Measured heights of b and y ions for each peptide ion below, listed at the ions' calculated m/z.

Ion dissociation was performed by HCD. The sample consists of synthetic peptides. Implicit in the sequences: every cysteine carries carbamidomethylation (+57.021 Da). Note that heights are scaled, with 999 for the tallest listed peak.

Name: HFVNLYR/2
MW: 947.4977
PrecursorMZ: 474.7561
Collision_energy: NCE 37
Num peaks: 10
175.119 529 y1
285.135 619 b2
338.182 110 y2
384.203 40 b3
451.266 90 y3
498.246 70 b4
565.309 310 y4
611.330 50 b5
664.378 959 y5
811.446 999 y6

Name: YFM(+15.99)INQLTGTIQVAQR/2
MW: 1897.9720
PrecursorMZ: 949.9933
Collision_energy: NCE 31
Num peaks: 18
175.119 100 y1
303.178 110 y2
311.139 120 b2
374.215 350 y3
458.174 509 b3
473.283 170 y4
571.258 80 b4
601.342 250 y5
685.301 80 b5
714.426 120 y6
813.360 130 b6
872.495 569 y8
926.444 30 b7
973.543 999 y9
1086.627 619 y10
1214.685 330 y11
1328.728 509 y12
1441.812 210 y13

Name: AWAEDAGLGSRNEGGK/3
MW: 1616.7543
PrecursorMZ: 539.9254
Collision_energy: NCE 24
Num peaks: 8
258.124 210 b2
329.161 20 b3
487.754 10 y10 2+
523.273 40 y11 2+
580.786 60 y12 2+
645.308 180 y13 2+
680.826 999 y14 2+
773.866 20 y15 2+

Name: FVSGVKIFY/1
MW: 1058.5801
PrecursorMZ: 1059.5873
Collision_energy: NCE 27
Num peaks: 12
247.144 60 b2
329.150 40 y2
334.176 20 b3
391.198 270 b4
490.266 400 b5
570.329 290 y4
618.361 200 b6
669.397 20 y5
726.419 30 y6
731.445 999 b7
813.451 100 y7
878.513 390 b8

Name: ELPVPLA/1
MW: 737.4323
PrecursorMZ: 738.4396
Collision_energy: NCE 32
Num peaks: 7
203.139 40 y2
243.134 170 b2
300.192 999 y3
340.187 200 b3
399.260 20 y4
439.255 40 b4
496.313 70 y5

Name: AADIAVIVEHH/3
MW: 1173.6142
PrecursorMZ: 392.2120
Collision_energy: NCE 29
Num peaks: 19
143.081 529 b2
156.077 729 y1
258.108 410 b3
261.127 90 y4 2+
293.136 509 y2
317.669 150 y5 2+
367.203 50 y6 2+
371.193 470 b4
402.722 90 y7 2+
422.178 450 y3
442.230 360 b5
459.264 20 y8 2+
516.777 30 y9 2+
521.247 999 y4
541.298 140 b6
552.296 20 y10 2+
634.331 989 y5
733.399 420 y6
804.436 450 y7

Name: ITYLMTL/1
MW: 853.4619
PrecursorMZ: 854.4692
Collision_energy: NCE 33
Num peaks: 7
215.139 250 b2
233.150 220 y2
364.190 73 y3
378.202 999 b3
491.286 235 b4
622.327 103 b5
723.375 59 b6

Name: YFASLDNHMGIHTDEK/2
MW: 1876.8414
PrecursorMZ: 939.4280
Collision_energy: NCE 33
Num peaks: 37
147.113 140 y1
276.155 480 y2
311.139 999 b2
382.176 320 b3
391.182 260 y3
469.208 150 b4
492.230 470 y4
534.251 50 y9 2+
582.292 50 b5
591.272 50 y10 2+
629.289 569 y5
648.786 60 y11 2+
693.817 30 b12 2+
697.319 130 b6
705.328 110 y12 2+
742.373 70 y6
748.844 220 y13 2+
784.362 350 y14 2+
799.394 509 y7
801.854 110 b14 2+
811.362 40 b7
857.896 170 y15 2+
866.375 60 b15 2+
930.435 559 y8
948.421 180 b8
1067.494 220 y9
1079.462 120 b9
1136.483 130 b10
1181.537 240 y10
1249.567 150 b11
1296.564 270 y11
1386.626 110 b12
1409.648 70 y12
1487.674 30 b13
1496.680 150 y13
1567.717 170 y14
1602.701 80 b14

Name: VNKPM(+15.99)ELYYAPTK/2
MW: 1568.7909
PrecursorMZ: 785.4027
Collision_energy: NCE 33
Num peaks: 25
147.113 210 y1
214.119 210 b2
248.160 190 y2
342.214 60 b3
345.213 999 y3
416.250 320 y4
439.266 20 b4
496.250 20 b8 2+
577.781 20 b9 2+
579.314 160 y5
586.302 80 b5
614.800 280 y10 2+
678.847 330 y11 2+
715.344 20 b6
735.869 100 y12 2+
742.377 140 y6
828.428 30 b7
855.461 120 y7
984.504 120 y8
991.492 60 b8
1131.539 50 y9
1154.555 50 b9
1225.592 80 b10
1228.592 579 y10
1356.687 30 y11

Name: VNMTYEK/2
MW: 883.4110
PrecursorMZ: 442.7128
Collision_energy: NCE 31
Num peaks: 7
147.113 270 y1
214.119 410 b2
276.155 280 y2
439.219 420 y3
540.266 490 y4
671.307 799 y5
785.350 999 y6